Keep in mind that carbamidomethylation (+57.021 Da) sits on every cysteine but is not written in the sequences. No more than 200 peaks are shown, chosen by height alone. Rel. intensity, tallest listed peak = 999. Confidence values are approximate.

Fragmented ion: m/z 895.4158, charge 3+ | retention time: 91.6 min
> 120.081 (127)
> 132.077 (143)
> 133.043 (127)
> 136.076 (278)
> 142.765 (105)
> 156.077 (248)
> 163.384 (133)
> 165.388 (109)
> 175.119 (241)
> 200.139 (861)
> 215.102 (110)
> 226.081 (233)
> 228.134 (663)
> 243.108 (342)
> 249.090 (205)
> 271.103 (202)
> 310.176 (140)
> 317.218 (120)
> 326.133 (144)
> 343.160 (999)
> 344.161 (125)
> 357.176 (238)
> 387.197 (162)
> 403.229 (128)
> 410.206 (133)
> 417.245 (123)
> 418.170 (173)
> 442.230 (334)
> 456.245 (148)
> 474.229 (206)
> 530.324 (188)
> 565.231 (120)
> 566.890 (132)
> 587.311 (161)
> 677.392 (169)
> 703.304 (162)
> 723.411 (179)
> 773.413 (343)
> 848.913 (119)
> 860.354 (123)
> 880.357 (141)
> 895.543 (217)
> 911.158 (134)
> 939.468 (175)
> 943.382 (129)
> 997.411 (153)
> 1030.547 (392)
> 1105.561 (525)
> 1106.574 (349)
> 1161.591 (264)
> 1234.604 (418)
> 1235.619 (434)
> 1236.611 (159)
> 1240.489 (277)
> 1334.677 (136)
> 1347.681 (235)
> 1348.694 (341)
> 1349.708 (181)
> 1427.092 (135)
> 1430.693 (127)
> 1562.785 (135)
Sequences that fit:
  M[Oxidation]TTQSPLNQSSM[Oxidation]NAMGSLSVLSPDR [85%]
  something unlisted [15%]
Modifications: oxidation on M1 and oxidation on M12
Share of listed intensity explained: 15%
Cleavages seen: 9 of 24
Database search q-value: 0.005
Source protein: Stalled ribosome sensor GCN1 (GCN1, Q92616)
Protein's organism: Homo sapiens
Observed mass: 2683.226 Da
Peak labels:
175.119	y1
249.090	b2
387.197	y3
474.229	y4
565.231	b5
587.311	y5
773.413	y7
1030.547	y10
1161.591	y11

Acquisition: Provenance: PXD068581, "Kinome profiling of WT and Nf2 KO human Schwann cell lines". The analysed material came from Homo sapiens. Sample details: strain: hTERT ipn02.3 2lambda Schwann cell line; material: cultured Schwann cells; genotype: NF2 knockout; clone: NF2 knockout clone 3; medium: DMEM with 10% fetal bovine serum; extract: multiplexed kinase inhibitor bead (MIB) enrichment. Digestion: trypsin. The spectra come from Q Exactive HF, and fragmentation was by HCD.